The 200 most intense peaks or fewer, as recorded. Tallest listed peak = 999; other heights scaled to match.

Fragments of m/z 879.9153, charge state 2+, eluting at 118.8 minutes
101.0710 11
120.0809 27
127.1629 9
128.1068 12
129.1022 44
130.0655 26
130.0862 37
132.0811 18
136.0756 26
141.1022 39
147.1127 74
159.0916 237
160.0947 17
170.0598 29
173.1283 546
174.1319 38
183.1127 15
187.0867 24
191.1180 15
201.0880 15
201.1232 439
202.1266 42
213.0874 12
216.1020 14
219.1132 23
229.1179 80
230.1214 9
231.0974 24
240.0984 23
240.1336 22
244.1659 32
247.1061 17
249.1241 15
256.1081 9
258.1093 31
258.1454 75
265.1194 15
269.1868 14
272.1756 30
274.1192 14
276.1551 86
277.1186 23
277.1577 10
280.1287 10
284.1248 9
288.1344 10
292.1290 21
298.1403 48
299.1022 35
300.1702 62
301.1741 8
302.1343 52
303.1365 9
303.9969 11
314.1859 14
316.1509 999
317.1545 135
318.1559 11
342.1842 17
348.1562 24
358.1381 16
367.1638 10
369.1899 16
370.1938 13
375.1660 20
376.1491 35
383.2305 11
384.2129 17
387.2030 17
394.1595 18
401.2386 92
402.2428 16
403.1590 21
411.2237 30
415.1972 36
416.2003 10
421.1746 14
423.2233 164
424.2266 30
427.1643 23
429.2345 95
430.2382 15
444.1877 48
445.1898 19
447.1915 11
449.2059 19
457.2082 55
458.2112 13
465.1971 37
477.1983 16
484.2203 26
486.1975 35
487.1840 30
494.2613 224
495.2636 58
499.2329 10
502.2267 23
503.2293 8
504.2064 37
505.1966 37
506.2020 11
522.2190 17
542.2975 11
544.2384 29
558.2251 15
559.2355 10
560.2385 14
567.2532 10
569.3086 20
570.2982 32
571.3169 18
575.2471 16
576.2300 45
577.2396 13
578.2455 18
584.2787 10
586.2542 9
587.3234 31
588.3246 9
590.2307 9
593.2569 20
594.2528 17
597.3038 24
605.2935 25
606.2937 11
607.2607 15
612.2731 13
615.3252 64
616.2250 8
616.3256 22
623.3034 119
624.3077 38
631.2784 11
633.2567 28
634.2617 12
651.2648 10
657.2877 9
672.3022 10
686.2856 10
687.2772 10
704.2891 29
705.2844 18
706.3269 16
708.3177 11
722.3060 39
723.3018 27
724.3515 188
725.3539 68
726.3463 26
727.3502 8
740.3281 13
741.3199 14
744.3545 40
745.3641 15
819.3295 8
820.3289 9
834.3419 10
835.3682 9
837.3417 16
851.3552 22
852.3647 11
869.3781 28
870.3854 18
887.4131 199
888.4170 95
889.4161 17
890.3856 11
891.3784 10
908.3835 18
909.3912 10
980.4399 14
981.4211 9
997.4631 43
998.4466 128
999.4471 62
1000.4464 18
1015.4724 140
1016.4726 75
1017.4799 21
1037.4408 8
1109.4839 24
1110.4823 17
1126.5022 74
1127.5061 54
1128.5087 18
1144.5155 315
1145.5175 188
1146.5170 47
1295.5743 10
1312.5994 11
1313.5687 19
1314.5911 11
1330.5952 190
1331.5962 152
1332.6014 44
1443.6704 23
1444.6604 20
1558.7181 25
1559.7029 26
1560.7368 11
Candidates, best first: {"SLDLWEQYTEAFEK": "confident"}
Elemental formula: C81H115N17O27; Error: +0.7 ppm; Explained intensity: 79%; Bond coverage: 12 of 13; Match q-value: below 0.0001; Protein: ADP/GDP-polyphosphate phosphotransferase (ppk2, A0AAI8MHA8); Residues the ladder does not order: S1-L2
Assignments: {"316.1509": "b3", "173.1283": "a2", "201.1232": "b2", "1144.5155": "y9", "159.0916": "immonium W", "494.2613": "y4", "887.4131": "y7", "1330.5952": "y10", "724.3515": "y6", "1145.5175": "y9+i", "423.2233": "y3", "1331.5962": "y10+i", "1015.4724": "y8", "317.1545": "b3+i", "998.4466": "y8-17", "623.3034": "y5", "429.2345": "b4", "888.4170": "y7+i", "401.2386": "a4", "276.1551": "y2", "229.1179": "int LD", "258.1454": "y2-18", "1016.4726": "y8+i", "1126.5022": "y9-18", "147.1127": "y1", "725.3539": "y6+i", "300.1702": "int LW", "999.4471": "y8-17+i", "495.2636": "y4+i", "1127.5061": "y9-18+i", "302.1343": "int TEA", "298.1403": "b3-18", "444.1877": "int WEQ", "1146.5170": "y9+2i", "129.1022": "y1-18", "1332.6014": "y10+2i", "997.4631": "y8-18", "202.1266": "b2+i", "744.3545": "b6", "174.1319": "a2+i", "624.3077": "y5+i", "130.0862": "y1-17", "465.1971": "int YTEA", "415.1972": "int DLW", "376.1491": "int YTE-18", "258.1093": "int EQ", "424.2266": "y3+i", "411.2237": "b4-18", "272.1756": "int LW-28", "544.2384": "int DLWE", "120.0809": "immonium F", "136.0756": "immonium Y", "726.3463": "b6-18", "1558.7181": "y12", "605.2935": "y5-18", "348.1562": "int EAF", "231.0974": "int TE", "597.3038": "b5-18", "240.0984": "int EQ-18", "1443.6704": "y11", "219.1132": "int AF", "277.1186": "int FE", "1017.4799": "y8+2i", "292.1290": "int QY", "403.1590": "int EQY-18", "449.2059": "int TEAF", "445.1898": "int WEQ+i", "1313.5687": "y10-17", "1128.5087": "y9-18+2i", "1000.4464": "y8-17+2i", "394.1595": "int YTE", "247.1061": "int YT-18", "160.0947": "immonium W+i", "522.2190": "int EQYT", "889.4161": "y7+2i", "477.1983": "int EAFE", "402.2428": "a4+i", "745.3641": "b6+i", "249.1241": "int FE-28", "265.1194": "int YT", "183.1127": "b2-18", "430.2382": "b4+i", "191.1180": "int AF-28", "201.0880": "int EA", "421.1746": "int EQY", "213.0874": "int TE-18", "101.0710": "immonium Q", "606.2937": "y5-18+i", "318.1559": "b3+2i", "499.2329": "y8-18^2", "277.1577": "y2+i", "416.2003": "int DLW+i", "657.2877": "y10-17^2", "230.1214": "int LD+i", "284.1248": "int TEA-18", "303.1365": "int TEA+i", "727.3502": "b6-18+i", "301.1741": "int LW+i"}

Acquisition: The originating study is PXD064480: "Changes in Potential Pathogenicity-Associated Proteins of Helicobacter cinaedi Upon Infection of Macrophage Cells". The specimen is from Helicobacter cinaedi CCUG 18818 = ATCC BAA-847. Proteome of Helicobacter cinaedi strain BAA-847 was profiled under standard culture conditions and after 24 h infection of M1-type macrophages derived from donor blood, to find proteins linked to pathogenicity and foam cell formation. Conditions of this sample: strain: ATCC BAA-847. The proteins underwent trypsin digestion. Source instrument: Q Exactive HF.